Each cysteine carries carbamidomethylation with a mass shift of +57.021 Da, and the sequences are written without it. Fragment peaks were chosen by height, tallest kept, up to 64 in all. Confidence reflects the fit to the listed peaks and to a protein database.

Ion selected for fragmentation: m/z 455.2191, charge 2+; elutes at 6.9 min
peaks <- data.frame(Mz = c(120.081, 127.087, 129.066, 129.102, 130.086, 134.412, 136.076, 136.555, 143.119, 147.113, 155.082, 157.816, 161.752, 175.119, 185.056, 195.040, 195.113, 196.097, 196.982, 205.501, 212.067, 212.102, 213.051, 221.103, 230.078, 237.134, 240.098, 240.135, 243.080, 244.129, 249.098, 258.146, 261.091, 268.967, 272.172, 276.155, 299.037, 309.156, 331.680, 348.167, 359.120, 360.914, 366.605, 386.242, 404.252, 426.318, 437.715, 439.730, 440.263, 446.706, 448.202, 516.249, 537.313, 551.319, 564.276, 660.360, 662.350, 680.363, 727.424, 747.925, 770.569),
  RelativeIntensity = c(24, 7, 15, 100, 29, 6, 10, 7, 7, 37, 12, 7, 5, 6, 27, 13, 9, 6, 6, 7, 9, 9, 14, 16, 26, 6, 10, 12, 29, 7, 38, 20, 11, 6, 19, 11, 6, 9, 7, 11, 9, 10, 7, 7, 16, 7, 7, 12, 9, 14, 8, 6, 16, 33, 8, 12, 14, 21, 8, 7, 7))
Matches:
* DNEFKEK - 0.99
Mods: none
Molecular formula: C39H60N10O15
Share of listed intensity explained: 46%
Bond coverage: 5 of 6
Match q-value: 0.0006
Source protein: Nuclear pore complex protein Nup50 (NUP50, Q9UKX7)
Organism: Homo sapiens
Neutral mass: 908.424 Da
Fragment ions: F immonium at 120.081 | y1-H2O at 129.102 | y1-NH3 at 130.086 | y1 at 147.113 | b2-H2O at 212.067 | b2-NH3 at 213.051 | b2 at 230.078 | y2-H2O at 258.146 | y2 at 276.155 | y5-H2O^2 at 331.680 | b3 at 359.120 | y3-H2O at 386.242 | y3 at 404.252 | prec-NH3^2 at 446.706 | y4 at 551.319 | y5-H2O at 662.350 | y5 at 680.363

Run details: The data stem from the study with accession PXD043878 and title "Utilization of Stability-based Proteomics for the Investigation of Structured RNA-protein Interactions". This sample is of Homo sapiens origin. LNCaP nuclear lysates treated with RNA ligands; SPROX, TPP or triple helix pulldown; iFASP digestion, TMT 16-plex labelling, offline C18 cleanup; LC-MS/MS on Orbitrap Exploris 480. The sample: strain: LNCaP; material: nuclear lysate. Protein cleavage by trypsin. Note that the data were acquired on Orbitrap Exploris 480 with HCD fragmentation.